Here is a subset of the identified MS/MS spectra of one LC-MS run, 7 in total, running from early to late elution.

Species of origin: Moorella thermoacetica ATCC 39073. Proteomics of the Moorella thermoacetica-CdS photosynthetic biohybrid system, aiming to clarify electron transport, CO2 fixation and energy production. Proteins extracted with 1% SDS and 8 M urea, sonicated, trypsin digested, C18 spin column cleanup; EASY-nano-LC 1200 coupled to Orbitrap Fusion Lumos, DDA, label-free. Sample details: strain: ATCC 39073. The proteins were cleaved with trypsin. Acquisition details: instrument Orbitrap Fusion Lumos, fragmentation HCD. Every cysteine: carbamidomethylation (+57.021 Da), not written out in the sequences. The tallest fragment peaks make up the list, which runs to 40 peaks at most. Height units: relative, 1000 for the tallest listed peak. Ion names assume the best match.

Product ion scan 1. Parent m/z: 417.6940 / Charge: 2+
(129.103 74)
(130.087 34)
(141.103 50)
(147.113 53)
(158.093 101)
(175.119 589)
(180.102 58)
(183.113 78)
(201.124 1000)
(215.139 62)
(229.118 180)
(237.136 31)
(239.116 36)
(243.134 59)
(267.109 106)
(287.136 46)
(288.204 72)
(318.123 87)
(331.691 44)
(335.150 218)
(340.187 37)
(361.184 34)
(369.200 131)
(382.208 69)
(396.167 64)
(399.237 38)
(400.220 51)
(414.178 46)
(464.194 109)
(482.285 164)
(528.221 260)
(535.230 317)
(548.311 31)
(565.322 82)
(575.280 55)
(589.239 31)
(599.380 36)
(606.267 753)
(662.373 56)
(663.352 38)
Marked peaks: 201.124: a2, 606.267: y5, 175.119: y1, 535.230: y4, 335.150: y2, 229.118: b2, 464.194: y3, 158.093: y1-NH3, 318.123: y2-NH3, 589.239: y5-NH3
Candidate peptides:
- DLAAECR - 99%
Modifications: only the fixed ones | Measured neutral mass: 833.373 Da
Probable second peptide in the scan: HEFNPM[+15.9949]LGHR, charge 3, m/z 418.53; its peaks: 267.109: b2, 369.200: y3, 414.178: b3, 482.285: y4, 528.221: b4

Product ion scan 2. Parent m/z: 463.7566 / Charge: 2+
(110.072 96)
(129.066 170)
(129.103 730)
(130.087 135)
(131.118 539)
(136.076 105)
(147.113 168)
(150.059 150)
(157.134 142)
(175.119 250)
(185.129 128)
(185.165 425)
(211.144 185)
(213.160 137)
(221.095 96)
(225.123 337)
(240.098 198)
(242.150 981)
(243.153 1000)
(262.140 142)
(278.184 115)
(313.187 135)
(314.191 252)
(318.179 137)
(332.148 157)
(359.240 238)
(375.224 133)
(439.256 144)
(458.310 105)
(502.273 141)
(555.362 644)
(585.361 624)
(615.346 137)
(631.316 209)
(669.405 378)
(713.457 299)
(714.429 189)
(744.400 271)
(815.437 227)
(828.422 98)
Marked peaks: 555.362: y5, 669.405: y6, 175.119: y1, 359.240: y3, 240.098: b2-H2O, 278.184: y5^2, 458.310: y4
Candidate peptides:
- EQNPVALR - 99%
Modifications: none | Measured neutral mass: 925.499 Da

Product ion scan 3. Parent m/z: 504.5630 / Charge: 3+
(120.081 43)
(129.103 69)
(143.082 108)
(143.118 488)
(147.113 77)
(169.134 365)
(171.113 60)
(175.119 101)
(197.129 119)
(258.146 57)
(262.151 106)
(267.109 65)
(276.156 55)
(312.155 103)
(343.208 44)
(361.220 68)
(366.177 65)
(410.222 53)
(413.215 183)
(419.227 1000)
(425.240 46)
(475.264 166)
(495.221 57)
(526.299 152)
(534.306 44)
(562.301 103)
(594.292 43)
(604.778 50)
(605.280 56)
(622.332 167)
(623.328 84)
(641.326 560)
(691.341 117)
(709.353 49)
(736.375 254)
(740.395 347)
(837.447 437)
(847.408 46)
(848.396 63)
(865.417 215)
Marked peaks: 175.119: y1, 605.280: y10^2+i, 604.778: y10^2, 343.208: y3
Candidate peptides:
- MATPDEHNCLPAR - 90%
Modifications: only the fixed ones | Measured neutral mass: 1510.667 Da
Probable second peptide in the scan: AAENFNVSR, charge 2, m/z 504.25; its peaks: 143.082: b2, 262.151: y2, 361.220: y3, 475.264: y4, 622.332: y5, 736.375: y6, 865.417: y7

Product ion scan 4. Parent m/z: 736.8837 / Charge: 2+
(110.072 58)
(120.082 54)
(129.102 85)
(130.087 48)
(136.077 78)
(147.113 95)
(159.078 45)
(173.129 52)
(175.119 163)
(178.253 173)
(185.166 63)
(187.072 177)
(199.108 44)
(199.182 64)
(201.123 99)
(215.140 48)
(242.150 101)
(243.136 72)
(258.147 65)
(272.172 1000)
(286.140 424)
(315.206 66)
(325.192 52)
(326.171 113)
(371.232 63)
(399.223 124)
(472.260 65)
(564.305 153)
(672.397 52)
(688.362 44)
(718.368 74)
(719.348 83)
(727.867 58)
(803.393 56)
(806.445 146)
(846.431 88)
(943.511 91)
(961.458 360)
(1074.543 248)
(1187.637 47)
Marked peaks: 272.172: y2, 286.140: b3, 961.458: y9, 1074.543: y10, 187.072: b2, 175.119: y1, 399.223: b4, 201.123: int. SL, 846.431: y8, 258.147: a3, 371.232: a4, 173.129: int. SL-CO, 215.140: int. LT, 1187.637: y11, 159.078: a2, 688.362: y6
Candidate peptides:
- GEVIIDGTSLTDPR - 99%
Modifications: none | Measured neutral mass: 1471.753 Da

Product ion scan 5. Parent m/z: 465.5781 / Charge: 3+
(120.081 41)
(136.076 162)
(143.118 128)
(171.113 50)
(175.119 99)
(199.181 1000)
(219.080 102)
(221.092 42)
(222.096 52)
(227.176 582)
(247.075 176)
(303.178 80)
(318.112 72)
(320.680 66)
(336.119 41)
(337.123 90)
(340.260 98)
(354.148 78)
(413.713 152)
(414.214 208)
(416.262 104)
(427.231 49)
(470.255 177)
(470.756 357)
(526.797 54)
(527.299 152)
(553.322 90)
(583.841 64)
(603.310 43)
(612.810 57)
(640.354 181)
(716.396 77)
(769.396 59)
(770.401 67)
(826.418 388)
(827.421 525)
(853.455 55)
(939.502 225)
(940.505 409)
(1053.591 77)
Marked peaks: 143.118: a2, 175.119: y1, 716.396: y6, 612.810: y10^2, 853.455: y7, 171.113: b2, 427.231: y7^2, 603.310: y5
Candidate peptides:
- GLANWHLEDAIR - 90%
Modifications: none | Measured neutral mass: 1393.712 Da
Probable second peptide in the scan: LLLLLGESHLQR, charge 3, m/z 464.62; its peaks: 227.176: b2, 303.178: y2, 340.260: b3, 416.262: y3, 553.322: y4, 640.354: y5, 769.396: y6, 826.418: y7, 939.502: y8

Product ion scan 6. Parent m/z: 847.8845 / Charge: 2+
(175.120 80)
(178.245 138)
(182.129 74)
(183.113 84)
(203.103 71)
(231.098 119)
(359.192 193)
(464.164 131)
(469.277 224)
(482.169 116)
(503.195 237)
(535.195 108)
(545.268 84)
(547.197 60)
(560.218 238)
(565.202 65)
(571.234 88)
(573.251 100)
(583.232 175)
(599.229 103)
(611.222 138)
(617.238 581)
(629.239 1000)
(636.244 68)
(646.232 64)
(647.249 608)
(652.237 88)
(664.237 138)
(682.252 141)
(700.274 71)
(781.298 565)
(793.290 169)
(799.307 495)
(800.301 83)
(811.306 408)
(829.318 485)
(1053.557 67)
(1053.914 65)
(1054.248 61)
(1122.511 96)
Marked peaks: 359.192: y3, 231.098: b2, 573.251: b5, 1122.511: y9, 545.268: y4, 203.103: a2
Candidate peptides:
- TEDQVAEETFWPDK - 90%
Modifications: none | Measured neutral mass: 1693.754 Da

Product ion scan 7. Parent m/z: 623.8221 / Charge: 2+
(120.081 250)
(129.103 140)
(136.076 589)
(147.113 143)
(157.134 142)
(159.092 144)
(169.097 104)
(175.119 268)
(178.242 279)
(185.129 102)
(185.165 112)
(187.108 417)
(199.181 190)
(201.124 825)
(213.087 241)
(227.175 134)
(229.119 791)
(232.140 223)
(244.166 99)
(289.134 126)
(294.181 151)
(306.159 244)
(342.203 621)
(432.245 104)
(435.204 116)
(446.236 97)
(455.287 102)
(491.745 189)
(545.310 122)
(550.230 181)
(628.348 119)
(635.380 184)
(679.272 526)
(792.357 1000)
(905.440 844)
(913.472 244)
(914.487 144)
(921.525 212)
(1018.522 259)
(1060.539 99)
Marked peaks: 792.357: y6, 905.440: y7, 201.124: a2, 229.119: b2, 342.203: b3, 679.272: y5, 175.119: y1, 1018.522: y8, 306.159: y2, 199.181: int. LL-CO, 550.230: y4, 227.175: int. LL, 289.134: y2-NH3, 435.204: y3, 455.287: b4
Candidate peptides:
- DLLLLEDEMR - 99%
Modifications: none | Measured neutral mass: 1245.630 Da